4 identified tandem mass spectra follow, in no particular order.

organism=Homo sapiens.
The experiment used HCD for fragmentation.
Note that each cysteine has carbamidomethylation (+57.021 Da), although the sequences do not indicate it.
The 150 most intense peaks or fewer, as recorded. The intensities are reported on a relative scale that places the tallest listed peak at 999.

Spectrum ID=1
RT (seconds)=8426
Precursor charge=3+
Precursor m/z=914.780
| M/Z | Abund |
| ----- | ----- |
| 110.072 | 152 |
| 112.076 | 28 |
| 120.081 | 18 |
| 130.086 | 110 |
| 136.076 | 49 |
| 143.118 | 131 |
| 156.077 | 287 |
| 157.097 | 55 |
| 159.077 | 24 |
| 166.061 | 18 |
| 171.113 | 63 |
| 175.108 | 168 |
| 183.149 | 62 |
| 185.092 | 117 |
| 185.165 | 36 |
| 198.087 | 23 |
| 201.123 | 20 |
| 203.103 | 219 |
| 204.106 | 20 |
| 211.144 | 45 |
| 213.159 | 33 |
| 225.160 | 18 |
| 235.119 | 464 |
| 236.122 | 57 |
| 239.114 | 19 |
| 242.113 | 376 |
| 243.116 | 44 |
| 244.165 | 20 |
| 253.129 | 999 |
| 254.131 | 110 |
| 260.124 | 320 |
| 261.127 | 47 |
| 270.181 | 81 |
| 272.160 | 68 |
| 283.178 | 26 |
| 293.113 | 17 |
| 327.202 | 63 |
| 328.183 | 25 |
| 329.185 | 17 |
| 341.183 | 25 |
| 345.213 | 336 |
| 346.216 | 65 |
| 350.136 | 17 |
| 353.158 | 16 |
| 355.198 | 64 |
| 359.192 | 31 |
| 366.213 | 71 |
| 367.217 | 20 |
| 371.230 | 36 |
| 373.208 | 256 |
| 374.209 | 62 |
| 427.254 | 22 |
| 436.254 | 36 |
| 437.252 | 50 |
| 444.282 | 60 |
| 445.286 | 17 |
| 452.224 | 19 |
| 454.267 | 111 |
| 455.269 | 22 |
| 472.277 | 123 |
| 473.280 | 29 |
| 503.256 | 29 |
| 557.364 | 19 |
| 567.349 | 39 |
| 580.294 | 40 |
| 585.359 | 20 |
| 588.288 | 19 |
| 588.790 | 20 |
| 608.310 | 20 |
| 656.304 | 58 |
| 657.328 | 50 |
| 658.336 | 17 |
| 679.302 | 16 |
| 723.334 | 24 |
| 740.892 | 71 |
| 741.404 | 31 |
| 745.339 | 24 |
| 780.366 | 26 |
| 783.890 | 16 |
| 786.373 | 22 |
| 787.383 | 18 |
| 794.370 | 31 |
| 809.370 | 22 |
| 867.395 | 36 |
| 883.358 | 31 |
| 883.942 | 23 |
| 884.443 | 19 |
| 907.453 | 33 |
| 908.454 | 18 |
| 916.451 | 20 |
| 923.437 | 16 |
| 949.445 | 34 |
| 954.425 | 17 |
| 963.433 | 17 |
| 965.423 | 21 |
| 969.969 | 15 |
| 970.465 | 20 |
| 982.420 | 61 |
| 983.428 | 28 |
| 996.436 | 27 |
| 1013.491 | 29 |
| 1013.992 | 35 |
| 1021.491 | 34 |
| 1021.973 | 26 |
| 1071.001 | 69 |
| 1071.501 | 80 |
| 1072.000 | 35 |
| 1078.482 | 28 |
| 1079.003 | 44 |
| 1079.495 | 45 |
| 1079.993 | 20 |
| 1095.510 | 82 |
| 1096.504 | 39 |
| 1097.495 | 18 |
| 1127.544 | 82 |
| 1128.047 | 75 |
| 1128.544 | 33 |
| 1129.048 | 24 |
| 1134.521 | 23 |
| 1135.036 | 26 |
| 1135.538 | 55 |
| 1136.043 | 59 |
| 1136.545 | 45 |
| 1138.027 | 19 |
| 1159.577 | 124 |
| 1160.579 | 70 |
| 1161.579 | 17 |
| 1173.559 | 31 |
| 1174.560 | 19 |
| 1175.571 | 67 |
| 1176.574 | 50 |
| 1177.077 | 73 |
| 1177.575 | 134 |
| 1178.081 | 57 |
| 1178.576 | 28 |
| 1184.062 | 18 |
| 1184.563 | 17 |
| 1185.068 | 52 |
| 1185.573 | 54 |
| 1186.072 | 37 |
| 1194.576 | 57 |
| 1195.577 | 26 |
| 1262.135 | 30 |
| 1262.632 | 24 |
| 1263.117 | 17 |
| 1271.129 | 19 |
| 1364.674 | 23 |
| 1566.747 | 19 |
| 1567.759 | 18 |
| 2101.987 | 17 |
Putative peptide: TTGIVMDSGDGVTHIVPIYEGYALPH
Probability correct: 0.90
Bonds covered: 11 of 25; Observed mass: 2741.318 Da
What each peak is:
156.077	y1
253.129	y2
366.213	y3
437.252	y4
786.373	y7
949.445	y8
1159.577	y10
580.294	y10++
203.103	b2
260.124	b3
373.208	b4
472.277	b5
235.119	y2-H2O
185.092	b2-H2O
242.113	b3-H2O
355.198	b4-H2O
454.267	b5-H2O
175.108	a2
345.213	a4
444.282	a5
143.118	GI-CO internal
157.097	GV internal
159.077	TG internal
171.113	GI internal
183.149	PI-CO internal
185.165	IV-CO internal
201.123	VT internal
211.144	PI internal
213.159	IV internal
239.114	TH internal
270.181	GIV internal
272.160	TGI internal
293.113	YE internal
350.136	YEG internal
371.230	TGIV internal
374.209	PIY internal
473.280	VPIY internal
723.334	PIYEGY internal
110.072	H immonium
136.076	Y immonium
204.106	b2 13C
236.122	y2-H2O 13C
243.116	b3-H2O 13C
254.131	y2 13C
261.127	b3 13C
346.216	a4 13C
367.217	y3 13C
445.286	a5 13C
455.269	b5-H2O 13C
787.383	y7 13C
1160.579	y10 13C
1161.579	y10 13C2

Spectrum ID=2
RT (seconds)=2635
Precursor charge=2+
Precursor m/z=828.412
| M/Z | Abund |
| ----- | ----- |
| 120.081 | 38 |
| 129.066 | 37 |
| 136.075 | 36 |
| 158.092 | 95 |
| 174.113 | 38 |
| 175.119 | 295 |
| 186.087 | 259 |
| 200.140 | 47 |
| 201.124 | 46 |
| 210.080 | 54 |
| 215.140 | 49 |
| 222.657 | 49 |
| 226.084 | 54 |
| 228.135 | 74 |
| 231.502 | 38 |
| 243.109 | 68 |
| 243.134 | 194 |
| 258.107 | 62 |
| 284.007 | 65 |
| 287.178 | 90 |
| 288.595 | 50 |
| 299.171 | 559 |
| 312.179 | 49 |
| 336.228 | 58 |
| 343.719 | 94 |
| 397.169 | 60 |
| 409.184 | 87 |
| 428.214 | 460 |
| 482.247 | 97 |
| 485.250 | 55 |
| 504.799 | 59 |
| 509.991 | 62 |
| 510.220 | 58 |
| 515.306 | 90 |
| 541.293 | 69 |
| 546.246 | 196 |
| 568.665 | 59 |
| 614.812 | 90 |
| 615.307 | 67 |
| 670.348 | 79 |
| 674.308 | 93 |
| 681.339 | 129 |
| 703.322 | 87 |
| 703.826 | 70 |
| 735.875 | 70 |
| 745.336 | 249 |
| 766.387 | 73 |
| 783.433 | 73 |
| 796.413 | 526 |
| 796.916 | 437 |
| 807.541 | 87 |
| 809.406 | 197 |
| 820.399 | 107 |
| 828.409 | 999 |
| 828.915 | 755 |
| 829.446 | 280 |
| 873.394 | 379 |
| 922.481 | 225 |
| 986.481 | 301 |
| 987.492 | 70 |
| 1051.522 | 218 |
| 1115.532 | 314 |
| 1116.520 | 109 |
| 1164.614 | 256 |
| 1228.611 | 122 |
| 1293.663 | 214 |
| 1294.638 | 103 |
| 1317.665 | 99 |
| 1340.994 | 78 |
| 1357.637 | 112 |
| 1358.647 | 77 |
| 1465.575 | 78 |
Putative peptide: NALEIELQAQHSM[Oxidation]R
Probability correct: 0.99
Bonds covered: 11 of 13; Observed mass: 1654.809 Da
What each peak is:
175.119	y1
409.184	y3
546.246	y4
674.308	y5
745.336	y6
873.394	y7
986.481	y8
1115.532	y9
1228.611	y10
614.812	y10++
1357.637	y11
735.875	y12++
186.087	b2
299.171	b3
428.214	b4
541.293	b5
670.348	b6
783.433	b7
482.247	y4-CH4SO
681.339	y6-CH4SO
809.406	y7-CH4SO
922.481	y8-CH4SO
1051.522	y9-CH4SO
1164.614	y10-CH4SO
766.387	b7-NH3
1317.665	b12-NH3
158.092	a2
796.413	p-CH4SO++
828.409	p++
215.140	LE-CO internal
243.134	LE internal
796.916	p-CH4SO++ 13C
828.915	p++ 13C
987.492	y8 13C
1358.647	y11 13C

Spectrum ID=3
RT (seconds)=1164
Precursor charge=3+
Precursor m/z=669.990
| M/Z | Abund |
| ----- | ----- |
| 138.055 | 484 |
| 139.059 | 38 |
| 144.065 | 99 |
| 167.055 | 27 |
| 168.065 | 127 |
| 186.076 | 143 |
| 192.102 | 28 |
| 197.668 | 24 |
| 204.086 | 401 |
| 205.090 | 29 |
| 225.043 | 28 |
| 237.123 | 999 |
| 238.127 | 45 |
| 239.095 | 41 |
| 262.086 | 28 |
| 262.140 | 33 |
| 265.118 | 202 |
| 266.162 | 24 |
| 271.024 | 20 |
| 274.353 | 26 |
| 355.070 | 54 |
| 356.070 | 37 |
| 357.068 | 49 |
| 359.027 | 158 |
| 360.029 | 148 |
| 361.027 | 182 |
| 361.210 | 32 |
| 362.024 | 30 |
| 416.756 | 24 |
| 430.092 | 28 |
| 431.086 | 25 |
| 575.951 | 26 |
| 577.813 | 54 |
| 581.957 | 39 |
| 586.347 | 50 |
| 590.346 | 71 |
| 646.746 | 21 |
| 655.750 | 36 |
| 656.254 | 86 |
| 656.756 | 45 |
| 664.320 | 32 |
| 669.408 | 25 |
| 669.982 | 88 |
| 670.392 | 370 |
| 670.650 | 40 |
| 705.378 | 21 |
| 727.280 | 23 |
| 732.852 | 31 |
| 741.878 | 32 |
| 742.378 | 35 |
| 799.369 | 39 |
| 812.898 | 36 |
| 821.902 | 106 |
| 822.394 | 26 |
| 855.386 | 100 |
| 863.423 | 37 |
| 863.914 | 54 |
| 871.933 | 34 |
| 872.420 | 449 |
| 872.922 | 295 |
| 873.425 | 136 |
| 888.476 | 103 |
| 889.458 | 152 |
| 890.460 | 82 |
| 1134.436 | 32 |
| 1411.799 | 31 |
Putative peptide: TYTCNVDHKPSN[Deamidated]TKVDK
Probability correct: 0.90
Bonds covered: 9 of 16; Observed mass: 2006.948 Da
What each peak is:
262.140	y2
361.210	y3
590.346	y5
705.378	y6
889.458	y8
577.813	y10++
741.878	y13++
821.902	y14++
872.420	y15++
265.118	b2
812.898	y14-H2O++
863.423	y15-H2O++
863.914	y15-NH3++
237.123	a2
664.320	p-NH3+++
669.982	p+++
262.086	TC internal
266.162	HK internal
238.127	a2 13C
742.378	y13++ 13C
872.922	y15++ 13C
873.425	y15++ 13C2
890.460	y8 13C

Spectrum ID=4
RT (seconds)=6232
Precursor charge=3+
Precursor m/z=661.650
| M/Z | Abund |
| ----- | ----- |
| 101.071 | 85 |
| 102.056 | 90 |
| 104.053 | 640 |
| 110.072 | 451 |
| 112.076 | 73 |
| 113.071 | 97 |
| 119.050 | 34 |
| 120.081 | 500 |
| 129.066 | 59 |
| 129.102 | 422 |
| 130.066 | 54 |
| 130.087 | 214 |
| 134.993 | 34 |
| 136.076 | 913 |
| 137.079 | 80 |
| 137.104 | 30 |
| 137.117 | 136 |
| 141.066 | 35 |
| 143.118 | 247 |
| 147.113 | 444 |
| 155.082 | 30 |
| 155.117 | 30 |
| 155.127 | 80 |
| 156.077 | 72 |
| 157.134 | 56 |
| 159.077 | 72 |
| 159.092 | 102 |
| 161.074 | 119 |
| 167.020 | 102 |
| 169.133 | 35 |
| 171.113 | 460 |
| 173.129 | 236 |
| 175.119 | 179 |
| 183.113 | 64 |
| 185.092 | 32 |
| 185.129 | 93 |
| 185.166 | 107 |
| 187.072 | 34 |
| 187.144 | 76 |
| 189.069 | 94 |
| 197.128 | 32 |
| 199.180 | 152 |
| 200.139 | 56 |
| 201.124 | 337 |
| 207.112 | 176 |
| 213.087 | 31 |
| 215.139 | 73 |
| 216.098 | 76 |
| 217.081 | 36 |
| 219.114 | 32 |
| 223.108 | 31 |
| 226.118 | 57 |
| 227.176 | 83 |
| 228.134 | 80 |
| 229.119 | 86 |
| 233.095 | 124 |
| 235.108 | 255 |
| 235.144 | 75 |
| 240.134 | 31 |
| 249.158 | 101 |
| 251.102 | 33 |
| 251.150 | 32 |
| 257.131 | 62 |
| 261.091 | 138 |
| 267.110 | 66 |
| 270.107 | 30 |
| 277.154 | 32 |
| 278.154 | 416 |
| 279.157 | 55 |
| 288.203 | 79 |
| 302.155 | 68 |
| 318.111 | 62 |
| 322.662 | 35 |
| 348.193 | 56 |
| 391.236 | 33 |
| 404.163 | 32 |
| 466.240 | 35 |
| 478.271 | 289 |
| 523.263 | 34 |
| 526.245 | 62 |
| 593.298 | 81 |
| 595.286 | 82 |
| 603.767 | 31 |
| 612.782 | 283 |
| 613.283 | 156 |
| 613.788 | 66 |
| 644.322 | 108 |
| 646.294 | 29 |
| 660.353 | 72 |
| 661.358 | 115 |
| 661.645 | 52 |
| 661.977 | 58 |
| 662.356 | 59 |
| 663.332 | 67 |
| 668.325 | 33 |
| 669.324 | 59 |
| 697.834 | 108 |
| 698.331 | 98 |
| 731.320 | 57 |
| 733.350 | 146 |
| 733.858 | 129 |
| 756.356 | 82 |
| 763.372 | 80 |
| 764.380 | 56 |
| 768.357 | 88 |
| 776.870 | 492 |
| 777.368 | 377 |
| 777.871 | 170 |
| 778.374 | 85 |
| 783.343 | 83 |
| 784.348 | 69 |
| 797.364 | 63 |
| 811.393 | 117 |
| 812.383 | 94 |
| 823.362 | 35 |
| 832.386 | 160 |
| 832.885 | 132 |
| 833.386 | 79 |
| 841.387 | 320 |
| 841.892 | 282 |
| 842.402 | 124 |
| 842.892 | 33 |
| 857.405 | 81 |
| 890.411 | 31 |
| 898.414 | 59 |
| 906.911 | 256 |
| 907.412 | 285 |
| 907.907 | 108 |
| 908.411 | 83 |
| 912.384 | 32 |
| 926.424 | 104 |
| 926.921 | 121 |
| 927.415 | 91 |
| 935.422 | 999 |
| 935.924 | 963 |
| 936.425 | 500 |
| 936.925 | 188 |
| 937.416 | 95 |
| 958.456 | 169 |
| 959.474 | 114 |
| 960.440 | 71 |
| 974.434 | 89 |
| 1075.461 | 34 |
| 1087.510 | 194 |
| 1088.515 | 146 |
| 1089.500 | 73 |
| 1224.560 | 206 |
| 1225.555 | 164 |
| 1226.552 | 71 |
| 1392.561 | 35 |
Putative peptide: IGMESAGIHETTYN[Deamidated]SIMK
Probability correct: 0.90
Bonds covered: 17 of 17; Observed mass: 1981.928 Da
What each peak is:
147.113	y1
278.154	y2
391.236	y3
478.271	y4
593.298	y5
756.356	y6
857.405	y7
958.456	y8
1087.510	y9
1224.560	y10
612.782	y10++
669.324	y11++
697.834	y12++
733.350	y13++
776.870	y14++
841.387	y15++
906.911	y16++
935.422	y17++
171.113	b2
302.155	b3
646.294	b7
129.102	y1-H2O
130.087	y1-NH3
768.357	y14-NH3++
832.386	y15-H2O++
926.424	y17-H2O++
143.118	a2
661.645	p+++
101.071	AG-CO internal
129.066	AG internal
141.066	SA-H2O internal
159.077	SA internal
161.074	GM-CO internal
173.129	SI-CO internal
183.113	SI-H2O internal
189.069	GM internal
201.124	SI internal
216.098	SAG internal
217.081	ES internal
233.095	ME-CO internal
251.150	IH internal
261.091	ME internal
267.110	HE internal
318.111	GME internal
102.056	E immonium
104.053	M immonium
110.072	H immonium
136.076	Y immonium
137.079	Y immonium 13C
279.157	y2 13C
613.283	y10++ 13C
613.788	y10++ 13C2
661.977	p+++ 13C
698.331	y12++ 13C
733.858	y13++ 13C
777.368	y14++ 13C
777.871	y14++ 13C2
778.374	y14++ 13C3
832.885	y15-H2O++ 13C
833.386	y15-H2O++ 13C2
841.892	y15++ 13C
907.412	y16++ 13C
907.907	y16++ 13C2
908.411	y16++ 13C3
926.921	y17-H2O++ 13C
927.415	y17-H2O++ 13C2
935.924	y17++ 13C
936.425	y17++ 13C2
936.925	y17++ 13C3
1088.515	y9 13C
1225.555	y10 13C
1226.552	y10 13C2